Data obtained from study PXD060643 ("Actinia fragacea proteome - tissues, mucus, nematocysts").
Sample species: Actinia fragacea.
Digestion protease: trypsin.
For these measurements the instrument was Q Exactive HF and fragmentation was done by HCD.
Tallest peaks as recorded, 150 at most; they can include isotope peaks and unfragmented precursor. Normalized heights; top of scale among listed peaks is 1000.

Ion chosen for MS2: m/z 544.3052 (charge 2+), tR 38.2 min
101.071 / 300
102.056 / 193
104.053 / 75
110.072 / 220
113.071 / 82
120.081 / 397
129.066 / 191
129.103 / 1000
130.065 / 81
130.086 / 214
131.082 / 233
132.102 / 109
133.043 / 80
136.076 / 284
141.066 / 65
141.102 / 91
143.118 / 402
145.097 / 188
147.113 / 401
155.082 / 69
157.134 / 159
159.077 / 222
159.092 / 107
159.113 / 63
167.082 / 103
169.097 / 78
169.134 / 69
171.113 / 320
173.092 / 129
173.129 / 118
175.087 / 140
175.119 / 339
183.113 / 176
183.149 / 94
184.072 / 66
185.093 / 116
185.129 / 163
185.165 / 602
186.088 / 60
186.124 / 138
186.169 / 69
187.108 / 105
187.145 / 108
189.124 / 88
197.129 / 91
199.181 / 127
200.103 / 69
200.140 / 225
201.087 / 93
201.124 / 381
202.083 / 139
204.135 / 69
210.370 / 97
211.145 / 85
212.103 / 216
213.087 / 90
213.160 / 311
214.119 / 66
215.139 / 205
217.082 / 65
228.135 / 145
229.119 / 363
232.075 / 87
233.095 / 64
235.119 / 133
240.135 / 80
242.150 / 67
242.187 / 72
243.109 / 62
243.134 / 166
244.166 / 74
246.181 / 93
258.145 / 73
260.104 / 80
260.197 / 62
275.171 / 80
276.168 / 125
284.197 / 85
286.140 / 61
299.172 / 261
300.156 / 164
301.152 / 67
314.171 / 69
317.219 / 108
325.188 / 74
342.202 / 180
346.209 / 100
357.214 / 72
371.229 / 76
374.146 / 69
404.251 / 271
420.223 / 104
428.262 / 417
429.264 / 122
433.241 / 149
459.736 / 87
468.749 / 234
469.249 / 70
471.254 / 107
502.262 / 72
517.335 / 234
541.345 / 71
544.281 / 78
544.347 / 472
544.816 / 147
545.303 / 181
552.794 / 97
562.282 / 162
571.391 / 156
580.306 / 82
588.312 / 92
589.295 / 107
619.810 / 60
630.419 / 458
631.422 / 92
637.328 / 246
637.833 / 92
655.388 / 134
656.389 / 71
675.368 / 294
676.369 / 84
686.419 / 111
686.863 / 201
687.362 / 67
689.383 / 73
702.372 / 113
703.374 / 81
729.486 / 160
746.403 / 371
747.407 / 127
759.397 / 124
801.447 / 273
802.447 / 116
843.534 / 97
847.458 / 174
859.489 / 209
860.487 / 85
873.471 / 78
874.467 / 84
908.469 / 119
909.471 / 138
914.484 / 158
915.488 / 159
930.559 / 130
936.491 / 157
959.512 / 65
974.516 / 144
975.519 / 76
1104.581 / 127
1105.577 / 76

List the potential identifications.
LDIALESAGAK
Match probability: 99%
Lower-ranked matches: none found

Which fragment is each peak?
immonium E (102.06); y1-18 (129.10); y1-17 (130.09); y1 (147.11); y2-18 (200.14); a2 (201.12); b2 (229.12); y3-17 (258.15); y3 (275.17); b3 (342.20); y4 (346.21); y5 (433.24); y6 (562.28); y7 (675.37); y7 M+1 (676.37); y8 (746.40); y8 M+1 (747.41); y9 (859.49); y9 M+1 (860.49); y10 (974.52); y10 M+1 (975.52)

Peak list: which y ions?
y1, y3, y4, y5, y6, y7, y8, y9 and y10.

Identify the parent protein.
Intraflagellar transport protein 25 homolog (LOC116287945, A0A6P8H2A0, Actinia tenebrosa), residues 2 to 12.

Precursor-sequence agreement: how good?
The error is +3.5 ppm, given a calculated m/z of 544.3033.